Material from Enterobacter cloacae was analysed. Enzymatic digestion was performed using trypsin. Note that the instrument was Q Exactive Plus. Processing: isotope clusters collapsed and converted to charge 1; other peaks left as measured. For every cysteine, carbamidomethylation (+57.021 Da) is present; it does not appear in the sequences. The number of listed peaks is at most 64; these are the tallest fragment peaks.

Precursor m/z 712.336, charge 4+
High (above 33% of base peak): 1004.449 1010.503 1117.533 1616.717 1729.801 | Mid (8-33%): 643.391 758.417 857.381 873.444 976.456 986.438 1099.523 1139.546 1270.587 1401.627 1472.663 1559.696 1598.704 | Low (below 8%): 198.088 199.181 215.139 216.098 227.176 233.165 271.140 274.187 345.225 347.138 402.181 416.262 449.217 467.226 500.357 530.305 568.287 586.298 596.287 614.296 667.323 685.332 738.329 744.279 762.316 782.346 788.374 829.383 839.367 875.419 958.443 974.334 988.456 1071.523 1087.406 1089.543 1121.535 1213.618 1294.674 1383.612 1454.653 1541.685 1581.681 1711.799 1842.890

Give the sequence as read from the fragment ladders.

The neutral mass is 2845.315 Da for the 4+ precursor at m/z 712.336.

y series, C-terminal end first, starting from the mass of water plus a proton (19.018):
y2 274.187: +255.169 = tentatively R + V, order unknown
y3 345.225: +71.038 = A
y4 416.262: +71.037 = A
y5 530.305: +114.043 = N
y6 643.391: +113.086 = L/I
y7 758.417: +115.026 = D
y8 873.444: +115.027 = D
y9 1010.503: +137.059 = H
y10 1139.546: +129.043 = E
y11 1270.587: +131.041 = M
y12 1401.627: +131.040 = M
y13 1472.663: +71.036 = A
y14 1559.696: +87.033 = S
y15 1616.717: +57.021 = G
y16 1729.801: +113.084 = L/I
y17 1842.890: +113.089 = L/I
The whole peptide (MH+) lies 1003.43 above the last y ion, matching a stretch of undetermined residues

From the N-terminus, the b series, with one proton (1.007) as its origin:
b? 467.226: +466.219 = a stretch of undetermined residues
b? 614.296: +147.070 = F
b? 685.332: +71.036 = A
b? 857.381: +172.049 = tentatively D + G, order unknown
b? 1004.449: +147.068 = F
b? 1117.533: +113.084 = L/I

Together the steps give {466.219}FA{172.049}FLLGSAMMEHDDLNAA{255.169}, with each open stretch written as its mass. L stands for leucine or isoleucine, which have the same mass.

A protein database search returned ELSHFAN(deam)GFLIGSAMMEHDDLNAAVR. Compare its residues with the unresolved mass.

Gap 466.219 -> ELSH (466.218)
Gap 172.049 -> N(deam)G (172.048)
Gap 255.169 -> VR (255.170)
Calculated mass 2845.316 Da; observed 2845.315 Da.

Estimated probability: 0.98
Matched peaks:
y15+ 1616.717
b9+ 1004.449
y9+ 1010.503
y16+ 1729.801
b10+ 1117.533
y11+ 1270.587
y10+ 1139.546
y12+ 1401.627
y14+ 1559.696
y15-H2O+ 1598.704
y8+ 873.444
b8+ 857.381
b9-H2O+ 986.438
y13+ 1472.663
a9+ 976.456
y7+ 758.417
b10-H2O+ 1099.523
y6+ 643.391
b6+ 685.332
b5+ 614.296
a10+ 1089.543
b8-H2O+ 839.367
y10-H2O+ 1121.535
y5+ 530.305
y17+ 1842.890
b6-H2O+ 667.323
y16-H2O+ 1711.799
b5-H2O+ 596.287
int(GSA-H2O) 198.088
int(LI-CO) 199.181
y14-H2O+ 1541.685
b7-H2O+ 782.346
b4-H2O+ 449.217
b4+ 467.226
y4+ 416.262
int(GSAM) 347.138
y3+ 345.225
a5+ 586.298
int(GSA) 216.098
y12-H2O+ 1383.612
y2+ 274.187
y13-H2O+ 1454.653
a8+ 829.383
a2+ 215.139
int(LI) 227.176